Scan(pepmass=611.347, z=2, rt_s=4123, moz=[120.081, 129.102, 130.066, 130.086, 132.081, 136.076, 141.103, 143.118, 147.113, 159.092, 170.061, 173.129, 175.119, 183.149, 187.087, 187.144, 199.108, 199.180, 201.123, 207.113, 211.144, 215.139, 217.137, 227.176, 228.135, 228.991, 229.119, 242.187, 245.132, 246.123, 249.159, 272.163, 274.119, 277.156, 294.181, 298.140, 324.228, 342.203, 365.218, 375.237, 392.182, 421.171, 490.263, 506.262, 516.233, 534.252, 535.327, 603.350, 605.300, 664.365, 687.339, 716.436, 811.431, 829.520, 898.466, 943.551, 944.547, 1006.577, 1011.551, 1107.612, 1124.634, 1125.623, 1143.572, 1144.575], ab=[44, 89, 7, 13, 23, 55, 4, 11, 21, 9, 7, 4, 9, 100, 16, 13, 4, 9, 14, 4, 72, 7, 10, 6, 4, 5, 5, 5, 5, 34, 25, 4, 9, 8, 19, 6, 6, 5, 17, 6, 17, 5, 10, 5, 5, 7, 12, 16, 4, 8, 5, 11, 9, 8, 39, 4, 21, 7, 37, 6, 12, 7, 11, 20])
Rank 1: PLISFEGIAFK
Certainty: almost certain
Modified residues: none
Calculated mass: 1220.6805 Da
Intensity explained: 55%
Bond coverage: 9 of 10
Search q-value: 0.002
Neutral mass: 1220.679 Da
Residues whose order the peaks leave open: G7-I8
Assignments: 120.081 F immonium; 129.102 y1-H2O; 130.086 y1-NH3; 147.113 y1; 173.129 int IS-CO; 183.149 a2; 199.180 int LI-CO; 201.123 int IS; 211.144 b2; 227.176 int LI; 277.156 y2-NH3; 294.181 y2; 324.228 b3; 365.218 y3; 421.171 int SFEG; 535.327 y5; 664.365 y6; 811.431 y7; 898.466 y8; 1011.551 y9; 1107.612 y10-NH3; 1124.634 y10

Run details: Recorded for this sample: organism: Metallosphaera javensis and Candidatus Micrarchaeota ARM-1; material: whole cells; treatment: co-culture with symbiont ARM-1. For digestion, trypsin was used. MS2 spectra: HCD, acquired on Orbitrap Exploris 480.